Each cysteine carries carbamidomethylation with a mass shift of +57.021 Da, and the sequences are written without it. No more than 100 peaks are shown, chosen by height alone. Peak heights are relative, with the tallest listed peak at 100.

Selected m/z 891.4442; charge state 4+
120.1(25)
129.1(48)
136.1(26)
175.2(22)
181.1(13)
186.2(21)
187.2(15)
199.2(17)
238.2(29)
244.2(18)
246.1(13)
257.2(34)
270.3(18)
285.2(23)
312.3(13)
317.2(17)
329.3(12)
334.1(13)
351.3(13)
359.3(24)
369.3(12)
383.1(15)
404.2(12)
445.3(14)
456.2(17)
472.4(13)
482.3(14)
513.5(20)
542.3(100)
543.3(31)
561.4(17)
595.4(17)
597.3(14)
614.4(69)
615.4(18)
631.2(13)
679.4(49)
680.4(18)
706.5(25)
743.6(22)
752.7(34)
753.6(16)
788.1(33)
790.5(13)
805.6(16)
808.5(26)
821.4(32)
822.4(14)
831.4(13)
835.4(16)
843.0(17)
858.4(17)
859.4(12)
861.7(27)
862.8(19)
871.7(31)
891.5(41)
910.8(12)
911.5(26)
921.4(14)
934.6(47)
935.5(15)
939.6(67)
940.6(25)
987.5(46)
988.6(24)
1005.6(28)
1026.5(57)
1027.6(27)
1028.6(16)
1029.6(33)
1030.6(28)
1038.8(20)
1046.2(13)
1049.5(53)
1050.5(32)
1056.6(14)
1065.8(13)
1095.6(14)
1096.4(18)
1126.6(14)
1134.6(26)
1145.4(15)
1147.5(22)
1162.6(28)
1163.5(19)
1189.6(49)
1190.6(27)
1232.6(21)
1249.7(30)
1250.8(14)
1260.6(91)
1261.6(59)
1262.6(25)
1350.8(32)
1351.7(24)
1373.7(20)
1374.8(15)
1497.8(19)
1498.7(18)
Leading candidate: RAVEGTPFECLKDAFVGPTLIAYSMEHPGAAAR as its M+1 isotope [doubtful, 30%] or another sequence or form [leaning, 70%]
Measured neutral mass: 3561.748 Da (M+1 peak)
Ion assignments: 120.1 [immonium F], 129.1 [a1], 136.1 [immonium Y], 175.2 [y1], 246.1 [y2], 257.2 [b5++], 317.2 [y3], 445.3 [y5], 456.2 [b4], 542.3 [y6], 543.3 [y6 13C], 595.4 [y11++], 597.3 [b6-NH3], 614.4 [b6], 615.4 [b6 13C], 679.4 [y7], 680.4 [y7 13C], 752.7 [b13++], 788.1 [b14++], 808.5 [y8], 843.0 [y16++], 858.4 [b8], 859.4 [b8 13C], 861.7 [b15++], 871.7 [y17++], 921.4 [y18++ or y9-H2O], 939.6 [b17++ or y9], 987.5 [b9], 988.6 [b9 13C], 1026.5 [y10], 1027.6 [y10 13C], 1038.8 [b19++], 1095.6 [b20++], 1147.5 [b10], 1189.6 [y11], 1190.6 [y11 13C], 1232.6 [a11], 1260.6 [y12 or b11], 1373.7 [y13], 1374.8 [y13 13C]

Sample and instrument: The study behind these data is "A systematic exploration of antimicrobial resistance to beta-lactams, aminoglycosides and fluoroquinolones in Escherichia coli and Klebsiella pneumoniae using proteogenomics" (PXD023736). Biological source: Escherichia coli. Conditions of this sample: material: cell pellet; medium: Mueller-Hinton II broth; time: overnight culture. Digestion was done with trypsin. These are HCD spectra acquired on Orbitrap Fusion Lumos. MS2 resolution: low (0.5 m/z tolerance).